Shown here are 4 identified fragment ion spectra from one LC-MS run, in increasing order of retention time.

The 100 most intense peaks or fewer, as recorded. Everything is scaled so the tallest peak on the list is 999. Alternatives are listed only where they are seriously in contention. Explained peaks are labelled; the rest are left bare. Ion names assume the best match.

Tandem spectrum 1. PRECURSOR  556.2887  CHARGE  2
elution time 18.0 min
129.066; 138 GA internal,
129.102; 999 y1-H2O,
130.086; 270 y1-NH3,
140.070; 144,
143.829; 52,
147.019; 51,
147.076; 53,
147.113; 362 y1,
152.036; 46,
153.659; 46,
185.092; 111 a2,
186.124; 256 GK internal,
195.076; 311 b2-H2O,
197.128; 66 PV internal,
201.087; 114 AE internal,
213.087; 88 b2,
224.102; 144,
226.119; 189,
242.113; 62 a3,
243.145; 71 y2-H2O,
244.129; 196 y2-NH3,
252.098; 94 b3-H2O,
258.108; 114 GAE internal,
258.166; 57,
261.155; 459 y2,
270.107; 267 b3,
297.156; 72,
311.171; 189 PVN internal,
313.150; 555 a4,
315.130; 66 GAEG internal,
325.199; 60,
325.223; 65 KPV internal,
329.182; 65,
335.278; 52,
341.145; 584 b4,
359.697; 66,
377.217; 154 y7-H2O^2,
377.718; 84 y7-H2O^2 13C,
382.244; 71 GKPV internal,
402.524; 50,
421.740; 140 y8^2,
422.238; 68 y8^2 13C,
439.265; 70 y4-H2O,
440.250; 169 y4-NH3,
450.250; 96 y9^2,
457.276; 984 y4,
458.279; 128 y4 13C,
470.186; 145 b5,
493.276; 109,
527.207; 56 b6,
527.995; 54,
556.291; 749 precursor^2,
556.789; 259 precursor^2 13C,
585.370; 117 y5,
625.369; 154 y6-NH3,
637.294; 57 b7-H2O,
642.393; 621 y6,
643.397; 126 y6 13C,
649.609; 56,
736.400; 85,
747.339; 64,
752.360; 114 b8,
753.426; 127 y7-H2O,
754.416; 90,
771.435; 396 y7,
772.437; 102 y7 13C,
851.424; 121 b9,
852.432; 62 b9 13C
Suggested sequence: [-17.0265]-QTGAEGKPVNK (confidence 99%)
Mods: cyclisation to pyroglutamate on the N-terminus
Molecular formula: C47H78N14O17
Calculated monoisotopic mass: 1110.5669 Da
Residues whose order the peaks leave open: Q1-T2

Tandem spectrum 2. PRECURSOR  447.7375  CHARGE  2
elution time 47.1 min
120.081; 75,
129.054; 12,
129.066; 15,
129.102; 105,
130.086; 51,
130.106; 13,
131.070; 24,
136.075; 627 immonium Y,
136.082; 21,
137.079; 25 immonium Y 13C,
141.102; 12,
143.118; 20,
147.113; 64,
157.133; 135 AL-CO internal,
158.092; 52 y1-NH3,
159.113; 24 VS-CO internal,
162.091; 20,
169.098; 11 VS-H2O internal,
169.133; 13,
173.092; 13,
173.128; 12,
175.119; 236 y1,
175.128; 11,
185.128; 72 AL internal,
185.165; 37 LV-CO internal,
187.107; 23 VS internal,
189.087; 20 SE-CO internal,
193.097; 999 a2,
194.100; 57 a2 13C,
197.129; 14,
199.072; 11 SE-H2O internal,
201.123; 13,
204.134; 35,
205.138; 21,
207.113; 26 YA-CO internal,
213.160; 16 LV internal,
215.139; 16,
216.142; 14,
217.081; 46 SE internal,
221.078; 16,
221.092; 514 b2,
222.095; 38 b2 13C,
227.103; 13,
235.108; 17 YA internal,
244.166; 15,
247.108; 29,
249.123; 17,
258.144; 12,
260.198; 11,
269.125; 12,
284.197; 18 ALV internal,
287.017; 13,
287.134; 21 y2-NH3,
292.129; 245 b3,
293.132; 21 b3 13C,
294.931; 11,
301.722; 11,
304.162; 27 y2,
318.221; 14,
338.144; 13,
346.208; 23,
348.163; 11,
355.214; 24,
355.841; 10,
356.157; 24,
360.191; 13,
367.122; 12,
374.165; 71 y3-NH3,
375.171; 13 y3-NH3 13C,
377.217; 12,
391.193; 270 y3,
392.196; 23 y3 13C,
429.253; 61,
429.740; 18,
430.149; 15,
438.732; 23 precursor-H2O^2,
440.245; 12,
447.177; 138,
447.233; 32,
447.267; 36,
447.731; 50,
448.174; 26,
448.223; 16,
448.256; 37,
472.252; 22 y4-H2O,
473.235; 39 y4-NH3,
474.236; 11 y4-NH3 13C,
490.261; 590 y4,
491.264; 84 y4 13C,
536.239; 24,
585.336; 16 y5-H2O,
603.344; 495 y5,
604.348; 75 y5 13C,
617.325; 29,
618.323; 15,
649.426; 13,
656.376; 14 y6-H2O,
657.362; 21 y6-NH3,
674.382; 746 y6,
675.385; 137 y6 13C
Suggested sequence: GYALVSER (confidence 99%)
Mods: none
Molecular formula: C39H63N11O13
Calculated monoisotopic mass: 893.4607 Da
From protein: Elongation factor-like 1 (Mp_5g09030, A0AAF6BGG5)
Residues: 777-784
Taxon: Marchantia polymorpha
Residues whose order the peaks leave open: G1-Y2

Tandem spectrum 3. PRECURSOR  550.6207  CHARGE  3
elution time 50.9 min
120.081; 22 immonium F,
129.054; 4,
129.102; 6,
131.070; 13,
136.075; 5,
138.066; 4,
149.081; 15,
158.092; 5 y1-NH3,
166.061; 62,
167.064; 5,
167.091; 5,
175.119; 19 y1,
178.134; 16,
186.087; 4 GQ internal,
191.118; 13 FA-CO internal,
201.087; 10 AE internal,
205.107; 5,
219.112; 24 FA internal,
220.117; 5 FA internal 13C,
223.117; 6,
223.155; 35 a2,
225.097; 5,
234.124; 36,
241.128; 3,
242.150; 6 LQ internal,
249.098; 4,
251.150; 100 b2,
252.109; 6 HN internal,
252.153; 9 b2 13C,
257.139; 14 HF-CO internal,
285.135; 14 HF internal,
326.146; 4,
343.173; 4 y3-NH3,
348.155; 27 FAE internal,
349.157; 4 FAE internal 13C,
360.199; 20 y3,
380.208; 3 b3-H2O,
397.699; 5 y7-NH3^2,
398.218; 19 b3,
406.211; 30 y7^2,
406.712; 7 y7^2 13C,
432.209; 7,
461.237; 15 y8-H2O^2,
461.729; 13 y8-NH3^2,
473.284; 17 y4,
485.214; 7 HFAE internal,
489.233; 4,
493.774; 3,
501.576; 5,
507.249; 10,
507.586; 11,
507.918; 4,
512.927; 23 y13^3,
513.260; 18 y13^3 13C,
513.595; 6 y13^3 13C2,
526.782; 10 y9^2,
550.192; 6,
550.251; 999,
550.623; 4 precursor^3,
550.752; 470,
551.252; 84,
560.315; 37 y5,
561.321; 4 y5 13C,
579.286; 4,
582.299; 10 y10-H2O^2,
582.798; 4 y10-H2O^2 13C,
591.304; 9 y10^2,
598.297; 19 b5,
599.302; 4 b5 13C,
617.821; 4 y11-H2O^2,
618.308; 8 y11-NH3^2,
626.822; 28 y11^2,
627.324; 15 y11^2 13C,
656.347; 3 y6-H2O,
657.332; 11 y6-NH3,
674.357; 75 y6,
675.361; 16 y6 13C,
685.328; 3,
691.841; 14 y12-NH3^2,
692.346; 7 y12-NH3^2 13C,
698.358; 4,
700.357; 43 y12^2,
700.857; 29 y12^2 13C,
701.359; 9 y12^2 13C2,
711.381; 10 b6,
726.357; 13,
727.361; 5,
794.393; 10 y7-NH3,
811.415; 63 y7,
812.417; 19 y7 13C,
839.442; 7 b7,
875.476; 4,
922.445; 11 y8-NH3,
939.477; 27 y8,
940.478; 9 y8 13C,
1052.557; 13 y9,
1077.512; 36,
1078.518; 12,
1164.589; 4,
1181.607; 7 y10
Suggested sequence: LHFAELQHNSIGQR (confidence 99%)
Mods: none
Molecular formula: C72H112N24O21
Calculated monoisotopic mass: 1648.8434 Da
Residues whose order the peaks leave open: G12-Q13

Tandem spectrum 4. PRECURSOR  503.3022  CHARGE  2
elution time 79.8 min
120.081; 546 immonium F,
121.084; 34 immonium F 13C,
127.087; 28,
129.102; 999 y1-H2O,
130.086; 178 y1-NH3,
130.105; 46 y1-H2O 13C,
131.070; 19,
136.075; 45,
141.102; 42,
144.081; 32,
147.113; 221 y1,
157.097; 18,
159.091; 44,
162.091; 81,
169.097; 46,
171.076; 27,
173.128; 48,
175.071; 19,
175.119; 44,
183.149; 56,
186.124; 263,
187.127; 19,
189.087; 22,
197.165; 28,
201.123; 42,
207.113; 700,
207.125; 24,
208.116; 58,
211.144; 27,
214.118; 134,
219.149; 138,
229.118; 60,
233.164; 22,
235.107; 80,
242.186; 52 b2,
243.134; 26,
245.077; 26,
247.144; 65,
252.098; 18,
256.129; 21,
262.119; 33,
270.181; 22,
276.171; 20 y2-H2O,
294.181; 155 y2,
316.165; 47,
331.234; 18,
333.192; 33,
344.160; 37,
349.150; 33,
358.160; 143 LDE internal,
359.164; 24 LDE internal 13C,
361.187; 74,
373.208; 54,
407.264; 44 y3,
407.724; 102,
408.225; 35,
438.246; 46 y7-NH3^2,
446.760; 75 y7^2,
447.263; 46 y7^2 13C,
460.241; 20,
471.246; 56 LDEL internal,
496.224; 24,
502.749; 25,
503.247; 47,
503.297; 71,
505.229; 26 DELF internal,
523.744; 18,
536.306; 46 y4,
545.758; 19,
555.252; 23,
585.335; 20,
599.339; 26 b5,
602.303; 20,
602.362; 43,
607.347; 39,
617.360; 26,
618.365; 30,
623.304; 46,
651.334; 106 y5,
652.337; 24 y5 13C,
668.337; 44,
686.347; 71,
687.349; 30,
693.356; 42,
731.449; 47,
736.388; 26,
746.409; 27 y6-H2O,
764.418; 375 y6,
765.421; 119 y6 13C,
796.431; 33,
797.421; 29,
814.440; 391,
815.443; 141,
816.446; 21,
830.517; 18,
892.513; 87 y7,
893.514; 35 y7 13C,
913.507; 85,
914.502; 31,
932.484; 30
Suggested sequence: LKLDELFK (confidence 99%)
Mods: none
Molecular formula: C48H80N10O13
Calculated monoisotopic mass: 1004.5906 Da
Residues whose order the peaks leave open: none
Probable second peptide in the scan: SFNVFVPDRDALK/3 at m/z 503.27, with b2 235.107, y3 331.234, b3 349.150, y5 602.362, y7 814.440, y8 913.507

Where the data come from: The sample under study is from Marchantia polymorpha. Proteins were digested with trypsin. Note that the data were acquired on Orbitrap Exploris 480 with HCD fragmentation.